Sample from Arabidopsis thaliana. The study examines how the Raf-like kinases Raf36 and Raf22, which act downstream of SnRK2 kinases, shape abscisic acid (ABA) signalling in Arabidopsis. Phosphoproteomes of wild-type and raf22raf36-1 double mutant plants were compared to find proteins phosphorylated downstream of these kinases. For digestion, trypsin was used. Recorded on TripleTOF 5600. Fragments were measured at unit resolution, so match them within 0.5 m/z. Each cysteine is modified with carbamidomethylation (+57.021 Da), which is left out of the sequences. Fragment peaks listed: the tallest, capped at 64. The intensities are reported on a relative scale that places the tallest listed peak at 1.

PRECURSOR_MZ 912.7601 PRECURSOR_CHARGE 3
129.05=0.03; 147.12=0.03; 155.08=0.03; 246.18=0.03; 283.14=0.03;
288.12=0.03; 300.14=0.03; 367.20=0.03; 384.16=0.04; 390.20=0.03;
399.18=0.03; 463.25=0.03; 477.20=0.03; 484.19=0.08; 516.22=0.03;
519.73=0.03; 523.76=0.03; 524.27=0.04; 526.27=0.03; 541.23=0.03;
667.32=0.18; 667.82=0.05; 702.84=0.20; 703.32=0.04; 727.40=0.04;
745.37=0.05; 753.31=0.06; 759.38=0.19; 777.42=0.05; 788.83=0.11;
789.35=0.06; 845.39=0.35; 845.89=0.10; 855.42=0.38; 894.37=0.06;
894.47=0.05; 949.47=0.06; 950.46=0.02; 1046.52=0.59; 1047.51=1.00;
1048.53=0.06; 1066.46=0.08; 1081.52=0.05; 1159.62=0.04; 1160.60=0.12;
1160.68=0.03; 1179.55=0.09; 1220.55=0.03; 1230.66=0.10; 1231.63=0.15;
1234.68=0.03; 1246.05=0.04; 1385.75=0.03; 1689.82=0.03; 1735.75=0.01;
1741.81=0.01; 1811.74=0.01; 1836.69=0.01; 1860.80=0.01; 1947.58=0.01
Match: M(+15.99)YSLIS(+79.97)AADADVANGNVTDALLCKK
Match probability: 0.45
Next best: M(+15.99)YS(+79.97)LISAADADVANGNVTDALLCKK (prob. 0.40)
Protein: (thale cress) hypothetical protein (AT9943_LOCUS22630, A0A7G2FLH1); Position in protein: 315-339; Observed mass: 2735.258 Da
Fragment assignments under the best match:
129.05=0.03 "y1-18"; 147.12=0.03 "y1"; 155.08=0.03 "?"; 246.18=0.03 "?"; 283.14=0.03 "a2";
288.12=0.03 "?"; 300.14=0.03 "?"; 367.20=0.03 "?"; 384.16=0.04 "?"; 390.20=0.03 "?";
399.18=0.03 "?"; 463.25=0.03 "?"; 477.20=0.03 "?"; 484.19=0.08 "?"; 516.22=0.03 "?";
519.73=0.03 "?"; 523.76=0.03 "?"; 524.27=0.04 "y9(2+)"; 526.27=0.03 "?"; 541.23=0.03 "?";
667.32=0.18 "b12(2+) or y12(2+)"; 667.82=0.05 "?"; 702.84=0.20 "b13(2+) or y13(2+)"; 703.32=0.04 "?"; 727.40=0.04 "?";
745.37=0.05 "?"; 753.31=0.06 "?"; 759.38=0.19 "?"; 777.42=0.05 "?"; 788.83=0.11 "?";
789.35=0.06 "?"; 845.39=0.35 "b16(2+) or y16(2+)"; 845.89=0.10 "?"; 855.42=0.38 "?"; 894.37=0.06 "?";
894.47=0.05 "?"; 949.47=0.06 "?"; 950.46=0.02 "b9-98"; 1046.52=0.59 "?"; 1047.51=1.00 "y9";
1048.53=0.06 "?"; 1066.46=0.08 "?"; 1081.52=0.05 "?"; 1159.62=0.04 "?"; 1160.60=0.12 "?";
1160.68=0.03 "?"; 1179.55=0.09 "?"; 1220.55=0.03 "?"; 1230.66=0.10 "?"; 1231.63=0.15 "b23(2+)";
1234.68=0.03 "b11"; 1246.05=0.04 "y24-98(2+)"; 1385.75=0.03 "y13-18"; 1689.82=0.03 "b16"; 1735.75=0.01 "?";
1741.81=0.01 "?"; 1811.74=0.01 "?"; 1836.69=0.01 "?"; 1860.80=0.01 "?"; 1947.58=0.01 "?"